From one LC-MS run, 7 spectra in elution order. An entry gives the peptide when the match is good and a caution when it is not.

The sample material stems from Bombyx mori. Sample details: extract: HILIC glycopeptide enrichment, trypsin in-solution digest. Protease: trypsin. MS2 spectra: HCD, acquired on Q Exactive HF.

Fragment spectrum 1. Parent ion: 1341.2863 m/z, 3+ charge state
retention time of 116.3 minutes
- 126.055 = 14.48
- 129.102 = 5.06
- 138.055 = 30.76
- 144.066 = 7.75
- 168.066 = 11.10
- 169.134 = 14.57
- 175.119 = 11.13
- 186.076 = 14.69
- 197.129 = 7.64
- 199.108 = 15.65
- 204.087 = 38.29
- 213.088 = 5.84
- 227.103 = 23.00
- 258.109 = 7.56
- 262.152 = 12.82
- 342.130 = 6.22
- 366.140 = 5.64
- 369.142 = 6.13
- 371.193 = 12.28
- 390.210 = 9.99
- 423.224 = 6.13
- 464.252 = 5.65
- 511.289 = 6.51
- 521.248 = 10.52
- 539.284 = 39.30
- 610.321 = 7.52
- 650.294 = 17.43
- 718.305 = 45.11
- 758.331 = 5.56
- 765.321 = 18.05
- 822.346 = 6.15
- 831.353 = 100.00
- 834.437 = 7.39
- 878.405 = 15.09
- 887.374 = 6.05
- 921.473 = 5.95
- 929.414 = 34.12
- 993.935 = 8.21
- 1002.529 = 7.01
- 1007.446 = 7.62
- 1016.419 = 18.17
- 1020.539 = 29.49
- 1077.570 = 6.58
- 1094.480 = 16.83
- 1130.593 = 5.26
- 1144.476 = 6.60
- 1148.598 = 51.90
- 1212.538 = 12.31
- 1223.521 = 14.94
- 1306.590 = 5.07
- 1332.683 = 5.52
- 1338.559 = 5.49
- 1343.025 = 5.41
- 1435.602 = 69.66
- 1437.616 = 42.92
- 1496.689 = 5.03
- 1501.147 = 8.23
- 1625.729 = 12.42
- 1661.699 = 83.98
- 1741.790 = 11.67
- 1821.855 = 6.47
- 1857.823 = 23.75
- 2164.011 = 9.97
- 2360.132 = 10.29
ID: LGEAPAPPTSVGAPSTSQQEEEPVPEPDESELDEMQSR isolated at M+1 (prob. 95%)
Fragment assignments: 831.35 (y14^2), 1661.70 (y14), 1435.60 (y12), 1148.60 (b13), 718.31 (y12^2), 539.28 (b6), 929.41 (y16^2), 1020.54 (b11), 1857.82 (y16), 227.10 (internal EP), 765.32 (y6), 650.29 (y5), 1094.48 (y9), 199.11 (internal PT), 878.41 (y7), 1223.52 (y10), 169.13 (internal PV-28), 262.15 (y2), 371.19 (b4), 1741.79 (y32^2), 175.12 (y1), 521.25 (y4), 2360.13 (b24), 390.21 (y3), 2164.01 (b22), 1501.15 (y27^2), 993.94 (y17^2), 197.13 (internal PV), 1007.45 (y8), 258.11 (internal QE), 834.44 (b9), 1002.53 (b11-18), 511.29 (a6), 342.13 (internal EPD), 822.35 (y14-18^2), 423.22 (internal EPVP), 921.47 (b10), 213.09 (internal PD), 464.25 (internal PAPPT), 1332.68 (b15), 1338.56 (y11), 1130.59 (b13-18)

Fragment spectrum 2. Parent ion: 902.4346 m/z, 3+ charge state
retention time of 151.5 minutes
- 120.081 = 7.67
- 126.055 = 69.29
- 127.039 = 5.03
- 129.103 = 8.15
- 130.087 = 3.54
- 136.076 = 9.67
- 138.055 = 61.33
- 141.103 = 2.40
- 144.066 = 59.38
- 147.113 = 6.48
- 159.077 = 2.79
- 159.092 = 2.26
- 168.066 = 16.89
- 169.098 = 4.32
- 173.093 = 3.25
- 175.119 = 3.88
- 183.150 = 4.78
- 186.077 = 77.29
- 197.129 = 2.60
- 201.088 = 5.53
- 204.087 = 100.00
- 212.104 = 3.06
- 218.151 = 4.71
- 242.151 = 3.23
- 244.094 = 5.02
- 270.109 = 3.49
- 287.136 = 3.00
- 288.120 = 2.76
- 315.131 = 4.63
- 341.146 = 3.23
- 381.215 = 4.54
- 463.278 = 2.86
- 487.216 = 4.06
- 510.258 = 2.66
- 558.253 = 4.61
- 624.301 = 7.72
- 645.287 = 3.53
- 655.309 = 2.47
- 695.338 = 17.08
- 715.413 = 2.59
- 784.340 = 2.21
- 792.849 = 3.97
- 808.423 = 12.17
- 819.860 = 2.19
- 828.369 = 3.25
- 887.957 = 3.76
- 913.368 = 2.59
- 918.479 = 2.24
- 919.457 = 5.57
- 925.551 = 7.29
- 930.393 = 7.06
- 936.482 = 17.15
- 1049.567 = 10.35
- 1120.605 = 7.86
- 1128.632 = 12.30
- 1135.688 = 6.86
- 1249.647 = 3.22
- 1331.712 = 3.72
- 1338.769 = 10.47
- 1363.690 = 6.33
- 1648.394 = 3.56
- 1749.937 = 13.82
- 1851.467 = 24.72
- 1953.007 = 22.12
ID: AESAQASGNNPNSLNEAIQIANEYAK isolated at M+1 (prob. 99%)
Fragment assignments: 936.48 (y8), 695.34 (y6), 808.42 (y7), 1049.57 (y9), 136.08 (immonium Y), 129.10 (y1-18), 1120.61 (y10), 624.30 (y5), 930.39 (b10), 147.11 (y1), 1363.69 (y12), 919.46 (y8-17), 201.09 (b2), 218.15 (y2), 315.13 (internal NEA), 558.25 (b6), 381.22 (y3), 487.22 (b5), 887.96 (y16^2), 130.09 (y1-17), 645.29 (b7), 270.11 (b3-18), 173.09 (a2), 341.15 (b4-18), 1249.65 (y11), 287.14 (internal SAQ), 288.12 (b3), 510.26 (y4), 913.37 (b10-17), 655.31 (internal PNSLNE), 918.48 (y8-18)

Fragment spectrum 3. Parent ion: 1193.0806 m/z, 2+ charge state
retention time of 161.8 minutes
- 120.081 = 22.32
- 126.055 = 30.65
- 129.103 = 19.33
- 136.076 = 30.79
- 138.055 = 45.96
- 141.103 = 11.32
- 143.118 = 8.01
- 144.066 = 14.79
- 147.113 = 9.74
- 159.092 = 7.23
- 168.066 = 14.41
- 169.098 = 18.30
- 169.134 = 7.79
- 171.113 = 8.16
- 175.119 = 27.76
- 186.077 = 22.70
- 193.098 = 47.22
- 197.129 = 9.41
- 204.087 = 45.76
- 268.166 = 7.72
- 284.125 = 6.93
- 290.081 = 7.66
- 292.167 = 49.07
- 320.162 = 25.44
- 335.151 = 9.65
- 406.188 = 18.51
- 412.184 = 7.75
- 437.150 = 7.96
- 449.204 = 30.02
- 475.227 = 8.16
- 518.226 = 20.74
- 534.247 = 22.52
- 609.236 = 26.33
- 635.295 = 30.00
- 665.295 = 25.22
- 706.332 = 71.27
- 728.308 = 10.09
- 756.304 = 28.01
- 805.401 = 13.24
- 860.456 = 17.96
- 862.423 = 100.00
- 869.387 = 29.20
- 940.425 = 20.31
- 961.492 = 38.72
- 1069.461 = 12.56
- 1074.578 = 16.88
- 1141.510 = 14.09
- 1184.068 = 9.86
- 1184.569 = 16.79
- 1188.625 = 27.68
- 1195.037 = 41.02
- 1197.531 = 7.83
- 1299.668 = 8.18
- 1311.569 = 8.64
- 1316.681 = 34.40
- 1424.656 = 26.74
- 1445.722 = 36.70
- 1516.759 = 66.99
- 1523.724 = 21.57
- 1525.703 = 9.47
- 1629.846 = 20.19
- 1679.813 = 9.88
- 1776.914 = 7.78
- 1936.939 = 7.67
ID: [+57.0215]-YVEC[+57.0215]FIAEQNLVGVATGAAC[+57.0215]R (prob. 70%)
Fragment assignments: 862.42 (y9), 706.33 (y7), 1516.76 (y15), 292.17 (a2), 193.10 (a1), 961.49 (y10), 1445.72 (y14), 1316.68 (y13), 136.08 (immonium Y), 449.20 (b3), 635.30 (y6), 869.39 (b6), 756.30 (b5), 175.12 (y1), 1188.63 (y12), 1424.66 (b11), 609.24 (b4), 320.16 (b2), 534.25 (y5), 120.08 (immonium F), 1523.72 (b12), 940.43 (b7), 1629.85 (y16), 406.19 (y3), 1074.58 (y11), 1184.57 (p-17^2), 805.40 (y8), 1069.46 (b8), 728.31 (a5), 1679.81 (b14), 1184.07 (p-18^2), 335.15 (y2), 1311.57 (b10), 171.11 (internal VA), 143.12 (internal VA-28), 437.15 (internal EC[+57.0215]F), 1197.53 (b9), 1776.91 (y17), 1936.94 (y18), 290.08 (internal EC[+57.0215])

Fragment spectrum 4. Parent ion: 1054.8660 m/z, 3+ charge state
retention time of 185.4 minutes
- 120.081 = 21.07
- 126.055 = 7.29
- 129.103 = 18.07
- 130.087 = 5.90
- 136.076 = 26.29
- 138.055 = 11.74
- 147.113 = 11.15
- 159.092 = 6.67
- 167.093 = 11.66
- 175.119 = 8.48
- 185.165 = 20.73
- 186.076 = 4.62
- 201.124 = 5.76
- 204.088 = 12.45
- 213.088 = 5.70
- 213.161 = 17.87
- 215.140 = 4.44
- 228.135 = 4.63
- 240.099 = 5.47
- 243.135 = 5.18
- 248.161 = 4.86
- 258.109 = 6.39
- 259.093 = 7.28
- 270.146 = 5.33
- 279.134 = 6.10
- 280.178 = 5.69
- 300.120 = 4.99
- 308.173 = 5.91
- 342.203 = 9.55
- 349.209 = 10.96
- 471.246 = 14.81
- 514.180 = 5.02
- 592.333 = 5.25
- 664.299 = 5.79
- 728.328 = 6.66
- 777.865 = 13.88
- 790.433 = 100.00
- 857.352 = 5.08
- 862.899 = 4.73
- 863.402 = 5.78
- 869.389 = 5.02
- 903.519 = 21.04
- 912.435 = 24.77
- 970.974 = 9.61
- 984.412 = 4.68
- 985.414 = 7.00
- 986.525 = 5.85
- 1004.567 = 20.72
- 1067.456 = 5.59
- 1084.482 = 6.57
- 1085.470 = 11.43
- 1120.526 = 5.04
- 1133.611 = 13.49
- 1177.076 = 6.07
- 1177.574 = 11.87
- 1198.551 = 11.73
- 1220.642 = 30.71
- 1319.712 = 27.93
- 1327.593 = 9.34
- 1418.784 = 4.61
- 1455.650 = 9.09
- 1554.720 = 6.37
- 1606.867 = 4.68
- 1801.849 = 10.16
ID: VIEEPDDADTLEQVSTVVSETLPTGSVTTK isolated at M+2 (prob. 99%)
Fragment assignments: 790.43 (y8), 1220.64 (y12), 1319.71 (y13), 903.52 (y9), 185.17 (a2), 1004.57 (y10), 129.10 (y1-18), 213.16 (b2), 471.25 (b4), 1133.61 (y11), 1198.55 (b11), 1085.47 (b10), 147.11 (y1), 349.21 (y3), 342.20 (b3), 1327.59 (b12), 1455.65 (b13), 259.09 (internal EE), 985.41 (b9 M+1), 258.11 (internal EQ), 1554.72 (b14), 130.09 (y1-17), 201.12 (internal TV), 213.09 (internal PD), 1067.46 (b10-18), 240.10 (internal EQ-18), 592.33 (y6), 243.14 (internal IE), 514.18 (internal PDDAD), 869.39 (b8), 248.16 (y2), 984.41 (b9), 1606.87 (y16), 228.14 (internal QV), 1418.78 (y14), 215.14 (internal TL)

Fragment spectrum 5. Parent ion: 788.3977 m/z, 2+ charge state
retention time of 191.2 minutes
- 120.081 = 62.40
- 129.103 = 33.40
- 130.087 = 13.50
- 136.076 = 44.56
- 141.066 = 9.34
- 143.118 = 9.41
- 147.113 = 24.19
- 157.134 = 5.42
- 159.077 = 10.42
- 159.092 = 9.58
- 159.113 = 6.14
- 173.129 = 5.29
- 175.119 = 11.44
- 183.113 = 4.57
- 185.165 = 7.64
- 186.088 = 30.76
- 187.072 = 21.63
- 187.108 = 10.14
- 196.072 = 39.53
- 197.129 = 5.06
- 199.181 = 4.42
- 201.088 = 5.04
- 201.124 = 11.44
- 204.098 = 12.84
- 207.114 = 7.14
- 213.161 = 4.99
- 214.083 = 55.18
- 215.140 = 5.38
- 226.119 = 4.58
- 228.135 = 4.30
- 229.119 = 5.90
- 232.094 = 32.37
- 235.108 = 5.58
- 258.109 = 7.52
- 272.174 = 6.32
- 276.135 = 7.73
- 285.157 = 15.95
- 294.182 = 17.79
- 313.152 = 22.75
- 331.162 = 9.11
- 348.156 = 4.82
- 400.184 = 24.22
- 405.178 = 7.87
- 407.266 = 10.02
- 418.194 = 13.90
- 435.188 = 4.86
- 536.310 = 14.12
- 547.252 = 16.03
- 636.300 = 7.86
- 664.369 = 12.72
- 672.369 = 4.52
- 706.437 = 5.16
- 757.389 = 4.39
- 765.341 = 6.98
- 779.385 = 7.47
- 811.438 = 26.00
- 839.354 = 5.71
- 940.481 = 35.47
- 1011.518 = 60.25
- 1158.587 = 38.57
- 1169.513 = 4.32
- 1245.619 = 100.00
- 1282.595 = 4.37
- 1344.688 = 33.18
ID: [+57.0215]-SSVSFAEFQELFK (prob. 70%)
Fragment assignments: 1245.62 (y10), 120.08 (immonium F), 1011.52 (y8), 214.08 (b2-18), 1158.59 (y9), 940.48 (y7), 129.10 (y1-18), 1344.69 (y11), 232.09 (b2), 811.44 (y6), 400.18 (b4-18), 147.11 (y1), 313.15 (b3-18), 294.18 (y2), 547.25 (b5-18), 536.31 (y4), 418.19 (b4), 130.09 (y1-17), 204.10 (a2), 664.37 (y5), 187.11 (internal SV), 407.27 (y3), 331.16 (b3), 405.18 (internal EFQ), 636.30 (b6), 276.14 (internal FQ), 258.11 (internal QE), 779.39 (p-18^2), 207.11 (internal SF-28), 765.34 (b7), 159.11 (internal SV-28), 235.11 (internal SF), 201.09 (internal AE), 435.19 (internal SFAE), 348.16 (internal FAE), 1282.60 (b11), 1169.51 (b10)

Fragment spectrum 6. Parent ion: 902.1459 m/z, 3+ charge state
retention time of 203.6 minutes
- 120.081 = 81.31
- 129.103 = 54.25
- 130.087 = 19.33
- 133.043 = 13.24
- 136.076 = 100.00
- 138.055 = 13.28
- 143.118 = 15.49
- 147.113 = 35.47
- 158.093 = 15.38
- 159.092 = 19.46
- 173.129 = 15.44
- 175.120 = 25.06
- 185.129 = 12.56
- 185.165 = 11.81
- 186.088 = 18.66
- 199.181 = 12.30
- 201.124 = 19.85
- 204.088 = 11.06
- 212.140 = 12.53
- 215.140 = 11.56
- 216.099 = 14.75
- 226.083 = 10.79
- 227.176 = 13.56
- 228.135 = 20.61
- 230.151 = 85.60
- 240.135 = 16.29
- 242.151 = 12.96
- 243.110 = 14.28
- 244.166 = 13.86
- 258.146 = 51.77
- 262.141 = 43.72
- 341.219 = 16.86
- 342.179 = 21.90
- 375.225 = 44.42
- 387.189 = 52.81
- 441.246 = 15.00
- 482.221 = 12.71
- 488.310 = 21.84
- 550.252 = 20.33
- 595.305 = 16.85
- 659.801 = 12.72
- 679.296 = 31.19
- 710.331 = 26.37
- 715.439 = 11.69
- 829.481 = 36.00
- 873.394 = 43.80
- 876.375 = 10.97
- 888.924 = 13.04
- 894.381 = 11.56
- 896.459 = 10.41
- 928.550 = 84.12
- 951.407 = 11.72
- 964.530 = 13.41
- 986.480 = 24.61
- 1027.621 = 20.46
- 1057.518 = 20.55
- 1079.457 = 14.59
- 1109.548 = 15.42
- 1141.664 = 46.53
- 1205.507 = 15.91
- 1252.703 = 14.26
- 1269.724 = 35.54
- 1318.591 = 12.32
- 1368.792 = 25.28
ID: [+57.0215]-SLEYESQGQGSIVQNVVNNLIIDK (prob. 65%)
Fragment assignments: 136.08 (immonium Y), 230.15 (a2), 928.55 (y8), 129.10 (y1-18), 387.19 (b3), 258.15 (b2), 1141.66 (y10), 375.23 (y3), 262.14 (y2), 829.48 (y7), 1269.72 (y11), 147.11 (y1), 679.30 (b5), 1368.79 (y12), 342.18 (internal VQN), 488.31 (y4), 228.14 (internal VQ), 1027.62 (y9), 550.25 (b4), 201.12 (internal SI), 130.09 (y1-17), 186.09 (internal QG), 341.22 (internal IVQ), 240.14 (b2-18), 1205.51 (b11-18), 173.13 (internal SI-28), 158.09 (internal QG-28), 441.25 (internal VQNV), 216.10 (internal SQ), 243.11 (internal QN), 1252.70 (y11-17), 227.18 (internal LI), 1318.59 (b12-18), 199.18 (internal LI-28), 951.41 (b8), 715.44 (y6), 894.38 (b7), 876.38 (b7-18), 896.46 (p-17^3)

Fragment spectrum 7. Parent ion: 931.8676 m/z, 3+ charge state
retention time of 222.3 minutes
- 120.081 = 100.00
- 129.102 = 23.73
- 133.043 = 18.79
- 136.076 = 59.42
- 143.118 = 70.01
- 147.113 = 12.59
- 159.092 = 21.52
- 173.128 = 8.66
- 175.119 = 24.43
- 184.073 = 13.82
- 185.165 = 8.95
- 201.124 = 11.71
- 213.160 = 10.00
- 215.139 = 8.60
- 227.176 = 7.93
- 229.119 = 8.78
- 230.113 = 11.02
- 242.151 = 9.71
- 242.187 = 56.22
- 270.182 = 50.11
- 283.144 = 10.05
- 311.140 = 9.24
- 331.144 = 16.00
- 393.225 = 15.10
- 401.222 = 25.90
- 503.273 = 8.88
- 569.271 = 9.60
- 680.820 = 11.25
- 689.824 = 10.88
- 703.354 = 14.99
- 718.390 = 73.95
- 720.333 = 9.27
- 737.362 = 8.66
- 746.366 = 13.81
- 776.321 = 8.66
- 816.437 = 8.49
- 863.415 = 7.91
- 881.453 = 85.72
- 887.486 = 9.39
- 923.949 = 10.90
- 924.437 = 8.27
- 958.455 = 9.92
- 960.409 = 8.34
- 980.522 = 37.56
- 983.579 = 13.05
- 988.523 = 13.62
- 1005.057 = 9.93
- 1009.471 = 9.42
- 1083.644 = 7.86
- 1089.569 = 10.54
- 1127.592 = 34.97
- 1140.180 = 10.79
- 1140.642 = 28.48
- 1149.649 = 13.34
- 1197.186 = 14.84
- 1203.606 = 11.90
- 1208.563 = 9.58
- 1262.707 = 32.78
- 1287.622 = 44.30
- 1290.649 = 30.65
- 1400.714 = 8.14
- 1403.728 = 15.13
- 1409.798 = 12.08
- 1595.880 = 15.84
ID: [+57.0215]-IVMIGTLTALQWFIYDAVKVWLR (prob. 35%)
Fragment assignments: 120.08 (immonium F), 143.12 (a1), 136.08 (immonium Y), 242.19 (a2), 270.18 (b2), 1140.64 (y19^2), 401.22 (b3), 175.12 (y1), 159.09 (immonium W), 1595.88 (y12), 1197.19 (y20^2), 1149.65 (y9), 1409.80 (y11), 1005.06 (y16^2), 242.15 (internal LQ), 215.14 (internal TL)